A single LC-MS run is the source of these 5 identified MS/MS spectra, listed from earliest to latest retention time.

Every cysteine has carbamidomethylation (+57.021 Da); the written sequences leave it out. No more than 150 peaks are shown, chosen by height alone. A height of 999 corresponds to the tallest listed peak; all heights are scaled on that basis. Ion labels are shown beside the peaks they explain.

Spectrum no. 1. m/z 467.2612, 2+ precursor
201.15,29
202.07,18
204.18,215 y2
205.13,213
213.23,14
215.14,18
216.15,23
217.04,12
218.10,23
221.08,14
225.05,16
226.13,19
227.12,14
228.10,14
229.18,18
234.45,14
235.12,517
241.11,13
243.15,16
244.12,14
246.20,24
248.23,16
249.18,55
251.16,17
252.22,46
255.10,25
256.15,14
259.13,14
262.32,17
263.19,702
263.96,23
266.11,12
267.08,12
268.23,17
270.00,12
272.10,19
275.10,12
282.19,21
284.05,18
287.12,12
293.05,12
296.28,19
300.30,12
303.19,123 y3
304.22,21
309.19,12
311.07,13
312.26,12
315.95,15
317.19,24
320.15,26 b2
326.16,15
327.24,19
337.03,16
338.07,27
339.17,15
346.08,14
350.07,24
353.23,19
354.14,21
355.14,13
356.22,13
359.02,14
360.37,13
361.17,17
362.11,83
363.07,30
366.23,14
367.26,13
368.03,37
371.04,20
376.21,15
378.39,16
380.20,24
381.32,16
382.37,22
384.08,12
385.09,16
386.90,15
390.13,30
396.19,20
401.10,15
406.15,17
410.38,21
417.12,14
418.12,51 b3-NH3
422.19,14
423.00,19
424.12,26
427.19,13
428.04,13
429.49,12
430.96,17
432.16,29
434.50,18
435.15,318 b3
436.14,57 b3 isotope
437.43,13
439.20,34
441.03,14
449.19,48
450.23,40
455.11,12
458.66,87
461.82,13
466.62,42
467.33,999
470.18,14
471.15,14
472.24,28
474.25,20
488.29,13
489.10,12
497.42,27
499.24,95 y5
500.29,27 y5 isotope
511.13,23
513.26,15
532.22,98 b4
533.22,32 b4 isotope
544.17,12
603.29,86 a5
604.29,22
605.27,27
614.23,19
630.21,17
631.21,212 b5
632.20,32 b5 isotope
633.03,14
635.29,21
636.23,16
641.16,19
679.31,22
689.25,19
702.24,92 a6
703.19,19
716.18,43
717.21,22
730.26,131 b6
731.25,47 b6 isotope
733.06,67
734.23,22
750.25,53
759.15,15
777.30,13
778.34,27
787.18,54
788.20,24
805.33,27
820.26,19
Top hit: RYDPVVGK
Confidence in the match: 0.99
Next best: none found
Calculated monoisotopic mass: 932.5080 Da
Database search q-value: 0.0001
Protein's organism: Bacillus subtilis
Residues whose order the peaks leave open: R1-Y2, G7-K8

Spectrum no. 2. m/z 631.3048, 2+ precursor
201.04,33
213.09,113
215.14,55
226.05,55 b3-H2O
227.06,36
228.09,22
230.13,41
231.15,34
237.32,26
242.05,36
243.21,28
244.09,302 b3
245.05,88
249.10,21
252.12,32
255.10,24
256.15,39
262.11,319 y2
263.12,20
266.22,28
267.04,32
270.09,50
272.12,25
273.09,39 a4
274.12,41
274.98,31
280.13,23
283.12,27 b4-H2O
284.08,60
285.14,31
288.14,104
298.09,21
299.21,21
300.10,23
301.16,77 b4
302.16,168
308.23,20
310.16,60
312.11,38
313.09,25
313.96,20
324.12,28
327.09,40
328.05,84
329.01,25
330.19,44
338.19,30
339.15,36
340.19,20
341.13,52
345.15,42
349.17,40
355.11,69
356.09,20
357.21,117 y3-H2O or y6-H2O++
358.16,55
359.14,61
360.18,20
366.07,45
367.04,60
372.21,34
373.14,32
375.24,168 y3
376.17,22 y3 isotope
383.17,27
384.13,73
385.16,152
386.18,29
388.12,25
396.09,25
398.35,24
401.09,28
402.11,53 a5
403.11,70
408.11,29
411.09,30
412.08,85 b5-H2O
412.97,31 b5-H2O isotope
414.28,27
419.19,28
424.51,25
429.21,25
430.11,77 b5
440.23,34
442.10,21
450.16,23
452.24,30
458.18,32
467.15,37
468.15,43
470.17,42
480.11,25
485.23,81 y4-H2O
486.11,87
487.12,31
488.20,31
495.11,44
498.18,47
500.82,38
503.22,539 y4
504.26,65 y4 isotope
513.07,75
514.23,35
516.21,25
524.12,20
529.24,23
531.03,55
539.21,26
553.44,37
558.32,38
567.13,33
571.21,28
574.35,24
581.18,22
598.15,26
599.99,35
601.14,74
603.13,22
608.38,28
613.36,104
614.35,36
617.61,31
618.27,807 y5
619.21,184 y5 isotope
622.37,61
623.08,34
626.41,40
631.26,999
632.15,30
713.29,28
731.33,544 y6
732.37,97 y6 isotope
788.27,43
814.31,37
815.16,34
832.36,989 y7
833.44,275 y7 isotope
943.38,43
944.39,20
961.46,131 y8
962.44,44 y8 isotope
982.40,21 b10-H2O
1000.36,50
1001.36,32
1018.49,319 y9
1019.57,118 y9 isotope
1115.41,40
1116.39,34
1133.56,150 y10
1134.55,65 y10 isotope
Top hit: GADGETIDQISR
Confidence in the match: 0.99
Next best: none found
Calculated monoisotopic mass: 1260.5946 Da
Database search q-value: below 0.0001
Protein's organism: Bacillus subtilis
Residues whose order the peaks leave open: G1-A2, S11-R12

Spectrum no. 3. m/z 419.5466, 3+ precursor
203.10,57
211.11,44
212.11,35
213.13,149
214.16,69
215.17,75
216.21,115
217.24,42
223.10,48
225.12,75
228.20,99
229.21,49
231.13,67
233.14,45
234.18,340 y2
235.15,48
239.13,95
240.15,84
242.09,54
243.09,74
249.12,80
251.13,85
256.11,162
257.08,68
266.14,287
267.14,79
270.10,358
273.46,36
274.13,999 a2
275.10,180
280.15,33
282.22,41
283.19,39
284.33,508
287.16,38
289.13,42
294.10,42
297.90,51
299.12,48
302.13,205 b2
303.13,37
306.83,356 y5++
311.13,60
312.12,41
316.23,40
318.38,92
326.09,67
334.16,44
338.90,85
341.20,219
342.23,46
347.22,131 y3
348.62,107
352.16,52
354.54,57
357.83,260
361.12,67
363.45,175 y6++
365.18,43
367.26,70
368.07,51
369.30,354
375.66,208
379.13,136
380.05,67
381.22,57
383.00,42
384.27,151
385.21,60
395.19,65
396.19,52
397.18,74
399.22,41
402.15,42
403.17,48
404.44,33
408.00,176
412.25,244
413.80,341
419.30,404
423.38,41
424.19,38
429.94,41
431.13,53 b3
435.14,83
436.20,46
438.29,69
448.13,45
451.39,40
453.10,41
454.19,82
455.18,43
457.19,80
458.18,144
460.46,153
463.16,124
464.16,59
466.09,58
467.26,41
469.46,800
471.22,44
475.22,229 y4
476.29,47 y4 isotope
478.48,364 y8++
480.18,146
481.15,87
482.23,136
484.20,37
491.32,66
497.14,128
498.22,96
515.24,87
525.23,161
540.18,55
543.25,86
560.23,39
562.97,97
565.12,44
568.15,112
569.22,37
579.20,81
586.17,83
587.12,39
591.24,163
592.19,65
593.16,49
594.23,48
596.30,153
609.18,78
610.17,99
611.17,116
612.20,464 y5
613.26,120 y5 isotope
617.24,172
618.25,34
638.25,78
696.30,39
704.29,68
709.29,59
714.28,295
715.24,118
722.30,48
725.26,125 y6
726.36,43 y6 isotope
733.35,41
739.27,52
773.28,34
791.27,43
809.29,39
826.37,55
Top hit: DWETIHQISK
Confidence in the match: 0.99
Next best: none found
Calculated monoisotopic mass: 1255.6197 Da
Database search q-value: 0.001
Protein's organism: Bacillus subtilis
Residues whose order the peaks leave open: D1-W2, S9-K10

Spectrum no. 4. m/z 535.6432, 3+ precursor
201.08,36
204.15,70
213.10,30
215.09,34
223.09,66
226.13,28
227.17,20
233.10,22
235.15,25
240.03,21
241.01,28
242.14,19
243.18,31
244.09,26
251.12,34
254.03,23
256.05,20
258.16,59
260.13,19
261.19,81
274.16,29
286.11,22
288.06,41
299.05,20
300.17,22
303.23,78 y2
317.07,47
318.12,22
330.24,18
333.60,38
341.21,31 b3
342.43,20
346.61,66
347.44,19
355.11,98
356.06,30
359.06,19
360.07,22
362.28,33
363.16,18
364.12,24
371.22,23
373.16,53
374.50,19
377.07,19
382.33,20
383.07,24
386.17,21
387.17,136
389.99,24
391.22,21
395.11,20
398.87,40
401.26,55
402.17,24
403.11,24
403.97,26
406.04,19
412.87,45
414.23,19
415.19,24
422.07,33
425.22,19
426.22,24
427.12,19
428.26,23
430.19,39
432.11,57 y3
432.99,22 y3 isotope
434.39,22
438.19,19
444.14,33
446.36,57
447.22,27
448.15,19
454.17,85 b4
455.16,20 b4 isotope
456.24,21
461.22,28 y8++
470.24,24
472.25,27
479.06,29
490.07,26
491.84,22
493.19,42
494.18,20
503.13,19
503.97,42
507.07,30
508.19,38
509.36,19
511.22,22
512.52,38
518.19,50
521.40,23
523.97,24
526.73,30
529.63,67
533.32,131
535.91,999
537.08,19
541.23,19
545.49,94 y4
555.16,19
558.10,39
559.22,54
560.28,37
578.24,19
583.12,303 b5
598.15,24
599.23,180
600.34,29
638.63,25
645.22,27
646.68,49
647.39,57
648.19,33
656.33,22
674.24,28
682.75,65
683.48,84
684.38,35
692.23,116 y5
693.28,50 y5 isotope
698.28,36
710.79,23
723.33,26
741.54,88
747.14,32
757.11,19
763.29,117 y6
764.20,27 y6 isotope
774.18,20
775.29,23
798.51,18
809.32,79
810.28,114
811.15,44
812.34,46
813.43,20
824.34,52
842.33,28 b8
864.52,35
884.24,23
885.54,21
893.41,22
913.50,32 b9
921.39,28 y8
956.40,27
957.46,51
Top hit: RLALETGTAFIEKR
Confidence in the match: 0.99
Next best: none found
Calculated monoisotopic mass: 1603.9046 Da
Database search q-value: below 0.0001
Protein's organism: Bacillus subtilis
Residues whose order the peaks leave open: R1-A3, G7-T8, K13-R14

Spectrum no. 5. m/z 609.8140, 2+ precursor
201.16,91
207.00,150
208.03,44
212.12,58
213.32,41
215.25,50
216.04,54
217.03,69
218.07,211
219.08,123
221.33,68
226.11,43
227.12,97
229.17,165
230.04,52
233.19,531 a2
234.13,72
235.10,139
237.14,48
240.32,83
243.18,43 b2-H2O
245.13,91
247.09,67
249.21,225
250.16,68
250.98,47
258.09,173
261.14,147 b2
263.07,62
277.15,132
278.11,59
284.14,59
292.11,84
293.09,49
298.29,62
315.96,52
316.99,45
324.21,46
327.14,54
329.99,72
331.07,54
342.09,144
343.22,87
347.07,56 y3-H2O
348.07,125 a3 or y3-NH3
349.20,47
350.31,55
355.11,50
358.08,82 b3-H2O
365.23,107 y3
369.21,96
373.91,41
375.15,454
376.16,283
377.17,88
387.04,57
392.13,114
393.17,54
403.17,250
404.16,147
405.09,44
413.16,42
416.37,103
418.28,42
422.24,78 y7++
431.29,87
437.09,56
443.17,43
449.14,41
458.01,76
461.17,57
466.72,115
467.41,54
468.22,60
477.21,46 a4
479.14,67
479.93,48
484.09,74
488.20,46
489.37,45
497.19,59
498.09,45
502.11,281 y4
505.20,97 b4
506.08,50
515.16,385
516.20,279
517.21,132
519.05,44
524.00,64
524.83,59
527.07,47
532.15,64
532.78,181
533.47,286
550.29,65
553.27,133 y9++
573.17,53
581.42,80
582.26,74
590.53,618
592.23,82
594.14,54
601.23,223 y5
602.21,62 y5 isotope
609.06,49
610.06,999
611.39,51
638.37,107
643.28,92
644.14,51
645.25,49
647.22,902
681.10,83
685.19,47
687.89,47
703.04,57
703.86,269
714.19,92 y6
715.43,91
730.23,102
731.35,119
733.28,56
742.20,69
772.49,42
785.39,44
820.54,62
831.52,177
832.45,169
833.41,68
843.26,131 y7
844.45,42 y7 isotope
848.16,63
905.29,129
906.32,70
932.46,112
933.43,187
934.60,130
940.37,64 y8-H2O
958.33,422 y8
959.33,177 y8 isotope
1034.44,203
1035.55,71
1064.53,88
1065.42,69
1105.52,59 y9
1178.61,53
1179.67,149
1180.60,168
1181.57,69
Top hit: LFDEIVHSMK
Confidence in the match: 0.99
Next best: none found
Calculated monoisotopic mass: 1217.6114 Da
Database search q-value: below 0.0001
Protein's organism: Bacillus subtilis
Residues whose order the peaks leave open: S8-K10

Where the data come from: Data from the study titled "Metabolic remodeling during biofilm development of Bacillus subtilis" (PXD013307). Source organism: Bacillus subtilis subsp. subtilis NCIB 3610 = ATCC 6051 = DSM 10. Sample details: strain: NCIB 3610; material: pellicle biofilm cells; time: 28 h. Cleavage enzyme: trypsin. MS/MS fragmentation: HCD. The fragment scans are low resolution (about ±0.5 m/z).